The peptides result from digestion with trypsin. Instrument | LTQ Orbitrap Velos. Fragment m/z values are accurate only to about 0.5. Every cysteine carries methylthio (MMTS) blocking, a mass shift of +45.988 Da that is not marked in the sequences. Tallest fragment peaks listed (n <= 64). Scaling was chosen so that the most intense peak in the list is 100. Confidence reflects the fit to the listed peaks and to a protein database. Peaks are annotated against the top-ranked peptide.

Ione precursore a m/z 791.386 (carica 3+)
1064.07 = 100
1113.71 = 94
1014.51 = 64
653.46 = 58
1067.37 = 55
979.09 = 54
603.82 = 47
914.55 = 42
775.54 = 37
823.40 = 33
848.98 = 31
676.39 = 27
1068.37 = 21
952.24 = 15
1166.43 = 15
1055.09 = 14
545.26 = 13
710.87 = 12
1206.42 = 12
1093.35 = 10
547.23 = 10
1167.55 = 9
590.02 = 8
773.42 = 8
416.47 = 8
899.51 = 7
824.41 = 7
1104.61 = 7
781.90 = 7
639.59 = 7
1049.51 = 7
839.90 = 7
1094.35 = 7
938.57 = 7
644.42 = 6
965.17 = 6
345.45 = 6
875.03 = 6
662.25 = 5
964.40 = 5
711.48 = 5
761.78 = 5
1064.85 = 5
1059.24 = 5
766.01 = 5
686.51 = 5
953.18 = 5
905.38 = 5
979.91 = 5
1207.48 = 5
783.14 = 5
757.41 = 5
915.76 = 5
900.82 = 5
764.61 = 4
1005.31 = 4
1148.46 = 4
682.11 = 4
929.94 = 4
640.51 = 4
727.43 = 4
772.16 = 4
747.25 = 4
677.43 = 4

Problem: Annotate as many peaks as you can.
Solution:
  545.26 y5
  547.23 b9++
  603.82 b10++
  653.46 b11++
  676.39 y6
  677.43 y6 iso1
  710.87 b12++
  775.54 b13++
  823.40 y7
  824.41 y7 iso1
  848.98 b14++
  914.55 b15++
  952.24 y8
  953.18 y8 iso1
  964.40 b8
  979.09 b16++
  1014.51 b17++
  1055.09 b18-H2O++
  1064.07 b18++
  1067.37 y9
  1068.37 y9 iso1
  1093.35 b9
  1094.35 b9 iso1
  1113.71 b19++
  1166.43 y10
  1167.55 y10 iso1
  1206.42 b10
  1207.48 b10 iso1

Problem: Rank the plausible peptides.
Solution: RVFGPEYDELVDEFMEAVVK
Est. probability: 99%
Other candidates: none

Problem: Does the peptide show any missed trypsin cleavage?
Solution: Number missed: 1, directly after R1.

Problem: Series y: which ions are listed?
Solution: y5, y6, y7, y8, y9 and y10.

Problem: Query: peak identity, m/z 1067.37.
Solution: The ion observed at m/z 1067.37 is y9. It represents the last 9 residues (DEFMEAVVK), charge 1+.

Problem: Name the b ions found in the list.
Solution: b8, b9, b10, b11, b12, b13, b14, b15, b16, b17, b18 and b19.